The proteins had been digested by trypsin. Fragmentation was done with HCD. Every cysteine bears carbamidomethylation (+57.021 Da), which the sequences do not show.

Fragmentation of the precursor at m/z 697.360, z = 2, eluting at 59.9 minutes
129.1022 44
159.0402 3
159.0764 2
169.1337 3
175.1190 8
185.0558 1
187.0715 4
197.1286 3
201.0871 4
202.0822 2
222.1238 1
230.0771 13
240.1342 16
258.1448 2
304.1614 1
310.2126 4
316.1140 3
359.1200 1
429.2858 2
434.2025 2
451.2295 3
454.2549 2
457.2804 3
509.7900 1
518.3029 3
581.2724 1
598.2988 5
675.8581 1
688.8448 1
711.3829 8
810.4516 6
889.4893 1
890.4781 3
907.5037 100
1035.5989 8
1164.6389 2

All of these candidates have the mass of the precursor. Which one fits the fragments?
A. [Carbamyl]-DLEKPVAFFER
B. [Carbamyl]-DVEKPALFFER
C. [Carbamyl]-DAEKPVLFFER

Answer: C
The number of matched b and y ions is 5 for A, 6 for B and 14 for C.

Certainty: 0.99
Peak labels: y7 (907.5037) | EK-H2O internal (240.1342) | b2 (230.0771) | y1 (175.1190) | y5 (711.3829) | y8 (1035.5989) | y6 (810.4516) | y4 (598.2988) | AE internal (201.0871) | PVL internal (310.2126) | y7-NH3 (890.4781) | PV internal (197.1286) | y8^2+ (518.3029) | PV-CO internal (169.1337) | b1 (159.0402) | y3 (451.2295) | PVLF internal (457.2804) | y9 (1164.6389) | y7^2+ (454.2549) | y3-NH3 (434.2025) | a2 (202.0822) | EK internal (258.1448) | b3 (359.1200) | y7-H2O (889.4893) | y4-NH3 (581.2724) | precursor-NH3^2+ (688.8448) | y2 (304.1614) | y8-NH3^2+ (509.7900)